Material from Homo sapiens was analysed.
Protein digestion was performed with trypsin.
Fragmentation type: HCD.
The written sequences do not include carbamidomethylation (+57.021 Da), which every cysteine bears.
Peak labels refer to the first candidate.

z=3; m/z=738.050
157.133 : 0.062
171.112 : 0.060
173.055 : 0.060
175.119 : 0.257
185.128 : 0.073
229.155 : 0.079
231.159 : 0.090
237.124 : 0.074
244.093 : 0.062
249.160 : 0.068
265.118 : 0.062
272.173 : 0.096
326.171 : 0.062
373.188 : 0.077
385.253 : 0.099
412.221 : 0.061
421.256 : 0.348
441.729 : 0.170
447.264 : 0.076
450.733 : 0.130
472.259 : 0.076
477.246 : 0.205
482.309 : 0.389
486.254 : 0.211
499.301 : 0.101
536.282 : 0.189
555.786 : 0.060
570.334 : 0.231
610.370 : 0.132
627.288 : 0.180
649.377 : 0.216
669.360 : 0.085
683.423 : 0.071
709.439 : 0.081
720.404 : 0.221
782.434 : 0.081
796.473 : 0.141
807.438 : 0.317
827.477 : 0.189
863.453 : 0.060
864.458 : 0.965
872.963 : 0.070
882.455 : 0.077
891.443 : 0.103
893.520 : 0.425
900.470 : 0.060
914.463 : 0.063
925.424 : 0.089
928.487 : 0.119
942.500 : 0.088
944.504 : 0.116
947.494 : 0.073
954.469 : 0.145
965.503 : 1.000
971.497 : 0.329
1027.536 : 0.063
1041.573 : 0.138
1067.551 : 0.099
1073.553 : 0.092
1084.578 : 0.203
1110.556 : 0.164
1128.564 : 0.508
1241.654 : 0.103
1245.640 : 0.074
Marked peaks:
175.12  y1
421.26  y3
536.28  y4
720.40  y6
807.44  y7
864.46  y8
965.50  y9
1128.56  y10
1241.65  y11
900.47  b8
450.73  b8++
971.50  b9
486.25  b9++
1084.58  b10
947.49  y9-H2O
1110.56  y10-H2O
555.79  y10-H2O++
882.46  b8-H2O
441.73  b8-H2O++
954.47  b9-NH3
477.25  b9-H2O++
1067.55  b10-NH3
157.13  int. AL-CO
173.06  int. DG
185.13  int. AL
237.12  int. YT-CO
265.12  int. YT
326.17  int. PLD
Ranked matches:
1. [Carbamyl]-KMKPLDGSALYTGSALDFVR, confident
Mods: carbamylation on the N-terminus
Formula: C98H158N26O30S
Theoretical neutral mass: 2211.1358 Da
Protein: Collagen alpha-3(VI) chain (COL6A3, P12111)
Species: Homo sapiens
Residues whose order the peaks leave open: K1-S8, A15-L16, F18-V19